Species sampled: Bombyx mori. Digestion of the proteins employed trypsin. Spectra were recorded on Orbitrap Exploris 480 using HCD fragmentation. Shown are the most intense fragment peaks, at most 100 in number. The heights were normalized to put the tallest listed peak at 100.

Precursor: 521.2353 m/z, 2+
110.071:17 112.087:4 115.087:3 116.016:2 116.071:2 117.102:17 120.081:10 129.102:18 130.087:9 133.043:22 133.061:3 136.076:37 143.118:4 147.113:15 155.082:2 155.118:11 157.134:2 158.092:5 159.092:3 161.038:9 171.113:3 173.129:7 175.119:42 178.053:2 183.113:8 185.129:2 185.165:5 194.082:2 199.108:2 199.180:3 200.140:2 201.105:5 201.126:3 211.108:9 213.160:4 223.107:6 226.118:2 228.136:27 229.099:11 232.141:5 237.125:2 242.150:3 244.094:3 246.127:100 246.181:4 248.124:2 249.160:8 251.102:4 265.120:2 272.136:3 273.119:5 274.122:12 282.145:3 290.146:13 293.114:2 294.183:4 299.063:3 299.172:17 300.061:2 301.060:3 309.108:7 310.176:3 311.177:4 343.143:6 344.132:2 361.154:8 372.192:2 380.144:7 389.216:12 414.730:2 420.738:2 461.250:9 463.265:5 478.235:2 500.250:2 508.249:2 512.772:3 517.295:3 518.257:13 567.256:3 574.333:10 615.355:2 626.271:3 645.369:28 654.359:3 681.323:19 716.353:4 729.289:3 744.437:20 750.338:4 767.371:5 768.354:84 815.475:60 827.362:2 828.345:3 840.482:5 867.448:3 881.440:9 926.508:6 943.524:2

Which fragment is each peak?
175.119,y1
290.146,y2
389.216,y3
518.257,y4
681.323,y5
768.354,y6
881.440,y7
274.122,b2
361.154,b3
158.092,y1-NH3
272.136,y2-H2O
273.119,y2-NH3
372.192,y3-NH3
500.250,y4-H2O
750.338,y6-H2O
343.143,b3-H2O
133.043,a1
246.127,a2
223.107,int(SY-CO)
251.102,int(SY)
265.120,int(YE-CO)
293.114,int(YE)
380.144,int(SYE)
112.087,R-NH3 immonium
136.076,Y immonium

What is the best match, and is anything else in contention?
C[Carbamidomethyl]LSYEVN[Deamidated]R
Confidence: confident

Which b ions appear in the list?
b2 and b3.

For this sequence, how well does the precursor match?
The error is -3.5 ppm relative to the theoretical m/z of 521.2371.